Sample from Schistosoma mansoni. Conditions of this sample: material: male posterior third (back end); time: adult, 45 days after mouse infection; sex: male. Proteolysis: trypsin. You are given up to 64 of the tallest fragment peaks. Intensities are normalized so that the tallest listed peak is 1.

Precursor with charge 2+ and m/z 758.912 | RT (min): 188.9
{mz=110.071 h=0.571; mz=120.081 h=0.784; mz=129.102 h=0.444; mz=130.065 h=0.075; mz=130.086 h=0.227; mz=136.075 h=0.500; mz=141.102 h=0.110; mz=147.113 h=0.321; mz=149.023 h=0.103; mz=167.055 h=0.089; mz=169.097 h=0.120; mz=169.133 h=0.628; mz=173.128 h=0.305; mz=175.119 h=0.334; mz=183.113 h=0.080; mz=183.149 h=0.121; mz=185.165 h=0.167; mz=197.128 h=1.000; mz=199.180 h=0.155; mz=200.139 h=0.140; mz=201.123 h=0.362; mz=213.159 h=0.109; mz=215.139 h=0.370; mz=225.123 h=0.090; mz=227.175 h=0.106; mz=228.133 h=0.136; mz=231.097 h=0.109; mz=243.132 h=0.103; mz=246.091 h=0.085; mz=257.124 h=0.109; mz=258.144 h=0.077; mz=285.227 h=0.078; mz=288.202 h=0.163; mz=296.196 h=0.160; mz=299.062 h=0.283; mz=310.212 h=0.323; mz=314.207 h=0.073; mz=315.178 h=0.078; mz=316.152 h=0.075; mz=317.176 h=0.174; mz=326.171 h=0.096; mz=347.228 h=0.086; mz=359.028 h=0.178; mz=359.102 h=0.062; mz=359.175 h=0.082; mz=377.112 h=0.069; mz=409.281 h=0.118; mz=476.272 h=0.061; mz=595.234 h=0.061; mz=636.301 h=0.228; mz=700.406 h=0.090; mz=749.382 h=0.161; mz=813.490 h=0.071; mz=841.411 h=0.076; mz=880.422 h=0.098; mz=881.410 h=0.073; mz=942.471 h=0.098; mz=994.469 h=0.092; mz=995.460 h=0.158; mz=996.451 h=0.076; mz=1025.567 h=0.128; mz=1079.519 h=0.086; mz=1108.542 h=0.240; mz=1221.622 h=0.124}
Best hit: VPVLLN[Deamidated]MIC[Carbamidomethyl]ESLK, probability 0.95
Share of listed intensity explained: 38%
Bond coverage: 10 of 12
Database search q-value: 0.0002
Protein match: Glutathione S-transferase class-mu 28 kDa isozyme (GST28, P09792)
Organism: Schistosoma mansoni
Neutral mass: 1515.809 Da
Residues the ladder does not order: V1-P2, S11-L12
Peaks accounted for: {"197.128": "b(2)", "169.133": "a(2)", "129.102": "y(1)-H2O", "310.212": "int PVL", "147.113": "y(1)", "1108.542": "y(9)", "636.301": "y(5)", "130.086": "y(1)-NH3", "749.382": "y(6)", "296.196": "b(3)", "995.460": "y(8)", "1221.622": "y(10)", "409.281": "b(4)", "880.422": "y(7)", "347.228": "y(3)", "377.112": "int C[Carbamidomethyl]ES", "359.102": "int C[Carbamidomethyl]ES-H2O", "476.272": "y(4)"}